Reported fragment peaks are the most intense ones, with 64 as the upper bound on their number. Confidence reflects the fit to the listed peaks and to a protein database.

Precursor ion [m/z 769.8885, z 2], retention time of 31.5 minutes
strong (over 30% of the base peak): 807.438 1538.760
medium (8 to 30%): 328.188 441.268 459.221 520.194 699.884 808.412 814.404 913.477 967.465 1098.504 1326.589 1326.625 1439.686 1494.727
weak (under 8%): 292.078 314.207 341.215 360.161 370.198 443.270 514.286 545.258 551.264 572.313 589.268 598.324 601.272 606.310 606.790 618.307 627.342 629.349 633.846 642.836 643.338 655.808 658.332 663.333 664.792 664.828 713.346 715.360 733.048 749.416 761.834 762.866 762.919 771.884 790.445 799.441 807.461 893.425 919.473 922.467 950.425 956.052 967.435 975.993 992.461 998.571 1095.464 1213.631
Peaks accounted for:
y_7: 807.438
y_8 +C[+57.0215]: 967.465
y_9 +M: 1098.504
y_10^2+ +L: 606.310
y_11 +D: 1326.625
y_12 +I: 1439.686
b_3 +VID: 328.188
b_4 +L: 441.268
b_5 +M: 572.313
b_8 +C[+57.0215]PY: 992.461
y_8-NH3: 950.425
internal DLM: 360.161
internal DLMC[+57.0215]: 520.194
Candidates, best first: {"VIDLMC[+57.0215]PYTK[+57.0215]GGK": 0.65, "VIDLMC[+57.0215]PYTKGGK[+57.0215]": 0.05}

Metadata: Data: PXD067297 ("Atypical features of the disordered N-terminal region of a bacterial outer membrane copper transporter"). Sample: Caulobacter vibrioides NA1000. Recorded for this sample: strain: NA1000; medium: PYE. Protease: trypsin. Note that the instrument was timsTOF Pro.